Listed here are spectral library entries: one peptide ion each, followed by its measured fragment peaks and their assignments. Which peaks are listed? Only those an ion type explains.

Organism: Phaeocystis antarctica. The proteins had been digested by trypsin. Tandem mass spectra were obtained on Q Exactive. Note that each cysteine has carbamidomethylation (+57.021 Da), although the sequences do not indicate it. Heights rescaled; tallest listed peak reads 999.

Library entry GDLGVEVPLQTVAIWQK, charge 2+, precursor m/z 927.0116
129.102	500	y1-H2O
130.086	75	y1-NH3
147.112	360	y1
159.091	93	W immonium
257.160	79	y2-H2O
286.139	440	b3
339.202	509	internal-PLQ
343.159	303	b4
442.228	156	b5
461.247	351	y3
571.270	158	b6
574.335	307	y4
610.354	337	internal-PLQTVA
645.369	462	y5
845.487	110	y7
1183.689	999	y10
Match probability: 0.99

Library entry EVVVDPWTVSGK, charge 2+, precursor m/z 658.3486
102.055	232	a1
129.102	531	y1-H2O
130.087	248	y1-NH3
147.113	310	y1
159.092	133	W immonium
187.108	54	y2-NH3
201.123	999	a2
204.134	77	y2
211.108	162	b2-H2O
229.118	706	b2
291.166	179	y3
310.176	178	b3-H2O
314.171	60	internal-VVD
328.187	126	b3
387.712	135	y7++
390.237	41	y4
491.282	156	y5
774.416	505	y7
889.436	244	y8
908.444	276	b8-H2O
1087.588	102	y10
Match probability: 0.99

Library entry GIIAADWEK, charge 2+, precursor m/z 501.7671
84.045	22	E-H2O immonium
84.081	212	K-NH3 immonium
86.097	999	L/I immonium
102.055	46	E immonium
129.102	147	y1-H2O
130.086	60	y1-NH3
143.118	287	a2
147.113	142	y1
157.133	37	internal-IA-CO
159.091	65	W immonium
171.112	95	b2
185.128	31	internal-IA
199.180	72	internal-II-CO
227.175	11	internal-II
258.108	24	internal-AAD
258.145	25	y2-H2O
276.155	27	y2
284.196	25	b3
462.234	42	y3
577.260	13	y4
648.301	48	y5
719.335	65	y6
832.426	15	y7
Match probability: 0.99

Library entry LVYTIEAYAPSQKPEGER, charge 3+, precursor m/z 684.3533
141.102	25	internal-AP-CO
169.096	16	internal-AP
173.092	22	internal-EA-CO
175.118	122	y1
185.164	700	a2
187.143	162	internal-TI-CO
197.128	42	internal-TI-H2O
201.087	83	internal-EA
207.112	134	internal-AY-CO
213.159	366	b2
215.138	151	internal-TI
216.097	46	internal-SQ
227.101	24	internal-PE
235.107	113	internal-AY
237.122	142	internal-YT-CO
243.133	127	internal-IE
247.107	158	internal-YT-H2O
265.117	140	internal-YT
295.140	38	internal-PSQ-H2O
306.144	24	internal-AYA
313.148	76	internal-PSQ
314.172	92	internal-IEA
326.171	16	internal-TIE-H2O
344.181	60	internal-TIE
346.138	62	internal-EAY-H2O
346.173	30	internal-VYT-H2O
360.190	111	internal-YTI-H2O
361.183	127	y3
364.149	86	internal-EAY
364.188	18	internal-VYT
376.223	40	b3
378.202	19	internal-YTI
384.186	17	internal-APSQ
415.215	88	internal-TIEA
435.185	52	internal-EAYA
441.246	121	internal-PSQK
459.261	121	b4-H2O
465.737	25	y8++
505.256	19	y9-H2O++
505.747	17	y9-NH3++
507.242	58	internal-YTIE
514.261	470	y9++
549.779	140	y10++
587.277	467	y5
631.311	115	y11++
666.827	119	y12++
667.333	146	y12++ isotope
715.371	121	y6
722.341	49	y13-H2O++
722.845	52	y13-NH3++
731.349	177	y13++
787.891	90	y14++
838.419	77	y15++
843.424	70	y7
919.948	75	y16++
930.467	85	y8
1006.527	45	b9-H2O
1009.511	26	y9-H2O
1010.484	45	y9-NH3
1027.513	999	y9
1098.553	311	y10
1261.611	222	y11
1332.646	129	y12
1461.698	83	y13
Match probability: 0.99

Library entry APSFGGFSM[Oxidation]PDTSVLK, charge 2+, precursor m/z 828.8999
120.081	683	F immonium
129.102	639	y1-H2O
130.086	336	y1-NH3
141.102	614	a2
147.113	724	y1
169.097	586	b2
238.118	280	b3-H2O
242.184	86	y2-H2O
256.129	487	b3
260.195	409	y2
332.161	143	internal-PSF
359.263	85	y3
389.180	81	internal-PSFG
446.296	125	y4
547.345	470	y5
759.426	999	y7
906.457	97	y8
929.494	280	y9-CH4SO
993.494	114	y9
994.493	126	y9 isotope
1133.580	124	y11-CH4SO
1190.608	375	y12-CH4SO
1254.615	280	y12
Match probability: 0.99